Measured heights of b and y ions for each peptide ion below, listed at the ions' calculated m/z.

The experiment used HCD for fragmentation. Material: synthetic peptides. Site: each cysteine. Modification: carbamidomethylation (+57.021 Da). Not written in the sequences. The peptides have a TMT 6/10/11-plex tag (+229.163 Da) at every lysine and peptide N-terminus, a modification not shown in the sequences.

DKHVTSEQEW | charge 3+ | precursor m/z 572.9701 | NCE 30
205.097 42 y1
334.140 4 y2
345.197 6 b1
351.731 2 b2^2
420.261 13 b3^2
462.198 1 y3
469.795 29 b4^2
520.319 25 b5^2
563.835 16 b6^2
628.356 68 b7^2
692.385 100 b8^2
756.907 99 b9^2
839.514 1 b3

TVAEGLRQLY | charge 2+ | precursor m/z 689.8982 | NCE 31
331.218 50 b1
430.286 33 b2
478.790 100 b7^2
501.323 33 b3
542.819 67 b8^2
599.361 100 b9^2
630.366 67 b4
687.387 50 b5
749.430 67 y6
800.472 33 b6
949.510 33 y8
1048.579 50 y9

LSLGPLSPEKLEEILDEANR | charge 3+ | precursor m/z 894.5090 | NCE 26
175.119 11 y1
289.162 2 y2
343.254 26 b1
360.199 17 y3
430.286 11 b2
489.242 79 y4
543.370 22 b3
600.392 16 b4
604.269 5 y5
717.353 6 y6
740.961 13 b10^2
779.936 26 y11^2
797.503 15 b11^2
810.529 6 b6
830.437 11 y7
862.024 25 b12^2
897.561 11 b7
926.545 25 b13^2
936.499 11 y14^2
959.479 9 y8
983.087 15 b14^2
1039.629 10 b15^2
1041.568 24 y16^2
1070.078 34 y17^2
1088.522 5 y9
1097.143 100 b16^2
1123.656 7 b9
1126.620 10 y18^2
1161.664 22 b17^2
1170.136 31 y19^2
1197.183 5 b18^2
1201.606 6 y10

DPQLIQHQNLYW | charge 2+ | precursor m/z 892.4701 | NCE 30
205.097 2 y1
345.197 35 b1
368.160 4 y2
531.301 15 b7^2
570.308 5 b3
595.330 48 b8^2
652.351 100 b9^2
683.393 19 b4
708.893 97 b10^2
723.346 2 y5
790.425 42 b11^2
796.477 25 b5
860.405 7 y6
924.535 30 b6
988.464 2 y7
1061.594 11 b7
1101.548 1 y8
1189.653 2 b8
1439.743 5 y11

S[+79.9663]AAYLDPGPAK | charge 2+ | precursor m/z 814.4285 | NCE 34
376.276 23 y1
397.169 8 b1
447.313 2 y2
468.206 3 b2
539.243 7 b3
544.366 14 y3
601.387 10 y4
698.440 100 y5
702.306 5 b4
813.467 7 y6
926.551 3 y7
930.417 12 b6
1089.614 2 y8
1160.651 2 y9

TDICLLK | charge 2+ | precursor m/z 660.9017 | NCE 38
331.218 22 b1
376.276 71 y1
446.245 100 b2
489.360 28 y2
559.329 18 b3
602.444 14 y3
719.360 24 b4
762.474 18 y4
832.444 19 b5
875.559 15 y5
945.528 13 b6
990.586 7 y6

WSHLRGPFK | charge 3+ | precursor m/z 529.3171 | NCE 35
310.702 18 y3^2
320.674 61 b3^2
339.213 4 y4^2
376.276 58 y1
377.216 15 b4^2
416.250 27 b1
417.263 13 y5^2
455.266 70 b5^2
473.805 15 y6^2
483.777 11 b6^2
503.282 33 b2
542.335 16 y7^2
585.851 47 y8^2
605.838 6 b8^2
620.397 41 y3
640.340 52 b3
677.418 100 y4
753.424 11 b4

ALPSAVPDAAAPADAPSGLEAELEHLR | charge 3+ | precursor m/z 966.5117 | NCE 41
175.119 12 y1
288.203 5 y2
301.207 35 b1
414.291 71 b2
425.262 20 y3
511.344 2 b3
554.305 5 y4
598.376 23 b4
667.389 14 y5
669.413 100 b5
675.854 2 y12^2
768.482 85 b6
796.431 5 y6
867.468 15 y7
980.561 8 b8
996.511 9 y8
1051.599 5 b9
1109.595 3 y9
1122.636 5 b10
1166.616 6 y10
1193.673 4 b11
1253.648 8 y11
1350.701 23 y12
1421.738 11 y13
1536.765 2 y14
1607.802 1 y15
1704.855 6 y16

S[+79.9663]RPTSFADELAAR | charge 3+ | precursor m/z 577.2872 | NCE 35
175.119 100 y1
246.156 9 y2
277.138 21 b2^2
317.193 25 y3
397.169 5 b1
430.277 52 y4
493.239 4 b6^2
528.758 8 b7^2
559.320 98 y5
586.271 40 b8^2
650.792 36 b9^2
667.347 20 y12^2
674.347 41 y6
707.334 17 b10^2
742.853 7 b11^2
745.384 42 y7
892.452 15 y8
979.484 13 y9
1080.532 5 y10
1177.585 17 y11

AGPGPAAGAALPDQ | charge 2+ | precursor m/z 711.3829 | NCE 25
147.076 8 y1
262.103 7 y2
359.156 100 y3
472.240 9 y4
680.393 3 b6
751.430 4 b7
808.451 2 b8
879.489 5 b9
950.526 20 b10
1063.610 77 b11
1275.689 1 b13

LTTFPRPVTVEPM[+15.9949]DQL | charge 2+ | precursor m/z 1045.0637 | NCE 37
132.102 3 y1
260.160 10 y2
343.254 65 b1
375.187 5 y3
444.302 32 b2
522.223 2 y4
545.350 35 b3
571.350 5 b8^2
619.276 22 y5
621.874 13 b9^2
671.408 14 b10^2
692.418 48 b4
735.930 100 b11^2
784.456 24 b12^2
857.974 3 b13^2
915.487 24 b14^2
945.572 11 b6
979.516 5 b15^2
1141.693 3 b8
1242.741 5 b9
1341.809 8 b10
1397.709 3 y12
1470.852 38 b11

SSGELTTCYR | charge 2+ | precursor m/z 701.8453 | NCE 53
175.119 63 y1
317.202 24 b1
338.182 16 y2
404.234 15 b2
407.200 3 y6^2
461.256 33 b3
498.213 7 y3
590.298 100 b4
599.261 4 y4
700.308 2 y5
703.382 18 b5
804.430 5 b6
813.392 2 y6